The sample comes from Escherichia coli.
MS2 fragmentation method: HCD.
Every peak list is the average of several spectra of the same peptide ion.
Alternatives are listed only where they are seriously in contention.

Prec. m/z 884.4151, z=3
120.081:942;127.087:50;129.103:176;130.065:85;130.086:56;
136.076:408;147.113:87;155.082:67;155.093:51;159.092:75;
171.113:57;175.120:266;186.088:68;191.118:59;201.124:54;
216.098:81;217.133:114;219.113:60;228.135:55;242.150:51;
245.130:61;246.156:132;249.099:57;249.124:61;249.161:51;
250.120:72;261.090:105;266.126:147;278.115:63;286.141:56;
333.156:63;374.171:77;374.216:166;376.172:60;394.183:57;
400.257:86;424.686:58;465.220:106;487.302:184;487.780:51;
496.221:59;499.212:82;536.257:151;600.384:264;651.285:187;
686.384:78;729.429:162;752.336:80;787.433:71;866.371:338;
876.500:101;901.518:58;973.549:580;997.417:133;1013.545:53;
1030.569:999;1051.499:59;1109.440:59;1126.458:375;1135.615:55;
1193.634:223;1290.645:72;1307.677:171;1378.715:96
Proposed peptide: HQQAADTNMEFANYGPFELLQAR, 99%
Calculated mass: 2650.2234 Da; Matched intensity: 85%; Cleavages seen: 21 of 22; Stretches of unproven order: H1-Q2
Ions assigned: [(120.081, "imm F"), (127.087, "int. GP-CO"), (136.076, "imm Y"), (155.082, "int. GP"), (175.120, "y1"), (186.088, "int. AN"), (191.118, "int. FA-CO"), (216.098, "int. TN"), (217.133, "int. PF-CO"), (219.113, "int. FA"), (242.150, "int. LQ"), (245.130, "int. PF"), (246.156, "y2"), (249.099, "b2-NH3"), (250.120, "int. NY-CO"), (261.090, "int. ME"), (266.126, "b2"), (278.115, "int. NY"), (333.156, "int. FAN"), (374.171, "int. PFE"), (374.216, "y3"), (376.172, "b3-H2O"), (394.183, "b3"), (424.686, "b8-H2O++"), (465.220, "b4"), (487.302, "y4"), (496.221, "int. FANY"), (499.212, "b9++"), (536.257, "b5"), (600.384, "y5"), (651.285, "b6"), (729.429, "y6"), (752.336, "b7"), (866.371, "b8"), (876.500, "y7"), (973.549, "y8"), (997.417, "b9"), (1013.545, "y9-NH3"), (1030.569, "y9"), (1109.440, "b10-NH3"), (1126.458, "b10"), (1193.634, "y10"), (1290.645, "y11-NH3"), (1307.677, "y11"), (1378.715, "y12")]